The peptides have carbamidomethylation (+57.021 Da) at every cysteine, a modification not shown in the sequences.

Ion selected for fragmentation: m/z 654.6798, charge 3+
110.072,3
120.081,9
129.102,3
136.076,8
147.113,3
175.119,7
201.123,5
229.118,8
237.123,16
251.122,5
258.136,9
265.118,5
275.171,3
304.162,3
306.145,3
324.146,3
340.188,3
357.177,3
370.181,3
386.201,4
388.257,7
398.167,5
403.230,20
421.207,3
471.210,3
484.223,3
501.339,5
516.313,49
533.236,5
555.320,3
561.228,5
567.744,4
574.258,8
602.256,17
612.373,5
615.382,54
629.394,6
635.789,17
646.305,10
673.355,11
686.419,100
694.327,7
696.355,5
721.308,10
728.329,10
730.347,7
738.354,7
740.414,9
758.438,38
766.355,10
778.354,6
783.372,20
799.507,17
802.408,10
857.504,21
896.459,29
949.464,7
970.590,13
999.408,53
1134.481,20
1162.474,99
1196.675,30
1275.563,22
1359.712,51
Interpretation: TYVGPM(ox)TPELVEQILQK (confidence 99%)
Elemental formula: C88H144N20O28S
Calculated mass: 1961.0180 Da
Precursor error: -0.2 ppm
Matched intensity: 19%
Bonds covered: 11 of 16
Source protein: Carbamoyl phosphate synthase arginine-specific large chain, chloroplastic (PPAR00522_LOCUS9383, A0A7S0YCQ4)
Neutral mass: 1961.018 Da
Residues the ladder does not order: T1-Y2, V3-G4, P5-T7, P8-E9
Peaks accounted for: 129.102 (y1-H2O+); 136.076 (Y immonium); 147.113 (y1+); 237.123 (a2+); 265.118 (b2+); 275.171 (y2+); 388.257 (y3+); 421.207 (b4+); 501.339 (y4+); 612.373 (y5-NH3+); 629.394 (y5+); 758.438 (y6+); 766.355 (b7+); 857.504 (y7+); 970.590 (y8+); 1196.675 (y10+)

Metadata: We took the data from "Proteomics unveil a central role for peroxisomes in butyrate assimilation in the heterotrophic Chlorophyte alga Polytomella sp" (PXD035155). Species of origin: Polytomella sp. SAG 198.80. Sample conditions: strain: SAG 198.80; material: cells; medium: HBP medium with butyrate (1 gC/L); time: exponential growth phase. Enzyme used for proteolysis: trypsin. Instrument of acquisition: Q Exactive HF.